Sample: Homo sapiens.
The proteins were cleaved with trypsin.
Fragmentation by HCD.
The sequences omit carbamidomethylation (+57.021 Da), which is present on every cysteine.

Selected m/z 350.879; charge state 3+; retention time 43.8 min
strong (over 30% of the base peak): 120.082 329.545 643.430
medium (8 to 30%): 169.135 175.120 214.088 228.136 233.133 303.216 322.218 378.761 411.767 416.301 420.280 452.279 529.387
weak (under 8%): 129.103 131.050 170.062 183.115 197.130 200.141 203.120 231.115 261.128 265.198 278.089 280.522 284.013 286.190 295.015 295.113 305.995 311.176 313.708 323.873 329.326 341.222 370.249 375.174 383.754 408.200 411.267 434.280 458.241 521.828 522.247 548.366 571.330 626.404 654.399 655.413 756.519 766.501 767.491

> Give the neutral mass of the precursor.
1049.615 Da. Working: subtract the proton mass 1.00728 from the m/z, then multiply by 3.

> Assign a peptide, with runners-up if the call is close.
{"FM[+15.9949]INLLKR": "98%"}

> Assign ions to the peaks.
120.082 [imm F], 175.120 [y1], 200.141 [y3-NH3 2+], 228.136 [IN internal], 231.115 [b2-CH4SO], 233.133 [M[+15.9949]I-CO internal], 261.128 [M[+15.9949]I internal], 265.198 [y4 2+], 286.190 [y2-NH3], 295.113 [b2], 303.216 [y2], 313.708 [y5-NH3 2+], 322.218 [y5 2+], 329.545 [p-CH4SO 3+], 341.222 [INL internal], 370.249 [y6-NH3 2+], 375.174 [M[+15.9949]IN internal], 378.761 [y6 2+], 408.200 [b3], 416.301 [y3], 420.280 [y7-CH4SO 2+], 452.279 [y7 2+], 458.241 [b4-CH4SO], 522.247 [b4], 529.387 [y4], 571.330 [b5-CH4SO], 626.404 [y5-NH3], 643.430 [y5], 756.519 [y6]

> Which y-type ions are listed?
y1, y2, y3, y4, y5, y6 and y7.

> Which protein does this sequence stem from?
Protein VAC14 homolog (VAC14, Q08AM6), residues 530 to 537.

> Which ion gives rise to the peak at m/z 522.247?
Ion b4 is the peak at m/z 522.247: the first 4 residues (FMIN), charge 1+.